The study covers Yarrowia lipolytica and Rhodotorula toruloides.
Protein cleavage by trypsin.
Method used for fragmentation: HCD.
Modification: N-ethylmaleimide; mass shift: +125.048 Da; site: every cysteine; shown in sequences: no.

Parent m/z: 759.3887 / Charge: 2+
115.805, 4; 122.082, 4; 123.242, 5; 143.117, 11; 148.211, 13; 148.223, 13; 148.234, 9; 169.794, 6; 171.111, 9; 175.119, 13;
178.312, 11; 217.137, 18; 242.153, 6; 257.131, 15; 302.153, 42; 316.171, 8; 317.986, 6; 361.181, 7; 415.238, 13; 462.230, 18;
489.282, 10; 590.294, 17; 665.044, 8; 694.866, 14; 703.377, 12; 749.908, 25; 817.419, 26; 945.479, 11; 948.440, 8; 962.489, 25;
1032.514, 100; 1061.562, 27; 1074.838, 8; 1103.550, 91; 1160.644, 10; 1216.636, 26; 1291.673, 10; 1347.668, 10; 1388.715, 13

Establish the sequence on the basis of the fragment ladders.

Since the precursor at m/z 759.3887 has charge 2+, its neutral mass is 1516.763 Da.

y ladder (C-terminus first), start = water + proton (19.018):
y1 175.119: +156.101 = R
y(n) 361.181: +186.062 = tentatively W, or A + D, or E + G, order unknown
y(n) 462.230: +101.049 = T
y(n) 590.294: +128.064 = Q
y(n) 703.377: +113.083 = L/I
y(n) 817.419: +114.042 = N
y(n) 945.479: +128.060 = Q
y(n) 1032.514: +87.035 = S
y(n) 1103.550: +71.036 = A
y(n) 1216.636: +113.086 = L/I
y(n) 1347.668: +131.032 = M
What is left from the last y ion to MH+: 170.10 = tentatively A + V, or G + L/I, order unknown

We read the b series from the N-terminus, starting from a proton (1.007):
b2 171.111: +170.104 = tentatively A + V, or G + L/I, order unknown
b3 302.153: +131.042 = M
b4 415.238: +113.085 = L/I

Putting the steps together: <gap 170.104>MLASQNLQT<gap 186.062>R. This is not a full sequence. Leu and Ile weigh the same, so both are written L.

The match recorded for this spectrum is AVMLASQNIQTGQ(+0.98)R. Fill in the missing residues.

AV accounts for the 170.104 gap (calc. 170.106).
GQ(+0.98) accounts for the 186.062 gap (calc. 186.064).
Whole peptide: calculated 1516.767 Da, measured 1516.763.

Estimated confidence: probable
What each peak is: y9 (1032.51) | y10 (1103.55) | b3 (302.15) | y7 (817.42) | y11 (1216.64) | y4 (462.23) | y5 (590.29) | b4 (415.24) | y1 (175.12) | y6 (703.38) | y8 (945.48) | a2 (143.12) | y12 (1347.67) | b2 (171.11) | internal MLA (316.17) | y3 (361.18) | internal IQ (242.15)